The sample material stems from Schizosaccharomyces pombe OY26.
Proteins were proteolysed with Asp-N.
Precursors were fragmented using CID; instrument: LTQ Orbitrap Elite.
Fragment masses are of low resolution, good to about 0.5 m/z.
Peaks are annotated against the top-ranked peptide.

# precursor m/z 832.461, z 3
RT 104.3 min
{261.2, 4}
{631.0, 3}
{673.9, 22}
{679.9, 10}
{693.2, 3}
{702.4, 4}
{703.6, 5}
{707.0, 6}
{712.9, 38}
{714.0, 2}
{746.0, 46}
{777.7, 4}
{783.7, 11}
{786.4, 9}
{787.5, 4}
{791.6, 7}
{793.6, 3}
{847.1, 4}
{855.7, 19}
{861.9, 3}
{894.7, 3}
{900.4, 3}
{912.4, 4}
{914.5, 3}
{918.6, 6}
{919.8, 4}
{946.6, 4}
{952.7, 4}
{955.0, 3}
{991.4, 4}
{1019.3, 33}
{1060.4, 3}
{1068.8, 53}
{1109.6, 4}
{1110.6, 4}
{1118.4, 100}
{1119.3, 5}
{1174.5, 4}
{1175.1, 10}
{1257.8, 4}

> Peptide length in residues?
Number of residues: 22.

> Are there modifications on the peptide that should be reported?
No, none to report.

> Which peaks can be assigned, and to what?
y2 (261.2); b18-H2O+++ (673.9); b18+++ (679.9); b6 (702.4); b19+++ (712.9); b20+++ (746.0); b21+++ (783.7); y7 (786.4); y7 isotope (787.5); b14++ (791.6); b15++ (855.7); y8 (914.5); b8 (918.6); b18++ (1019.3); b19++ (1068.8); b20++ (1118.4); b21++ (1175.1); b11 (1257.8)

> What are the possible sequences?
  DLKVFVDTPEIKPVQPTEVVLE	99%

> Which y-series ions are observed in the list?
y2, y7 and y8.

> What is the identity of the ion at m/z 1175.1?
The ion observed at m/z 1175.1 is b21++. It represents the first 21 residues (DLKVFVDTPEIKPVQPTEVVL), charge 2+.

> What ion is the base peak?
The identity of the m/z 1118.4 peak is b20++: the first 20 residues (DLKVFVDTPEIKPVQPTEVV), charge 2+.

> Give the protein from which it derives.
Vigilin 1 (vgl1, O59810), residues 1148 to 1169.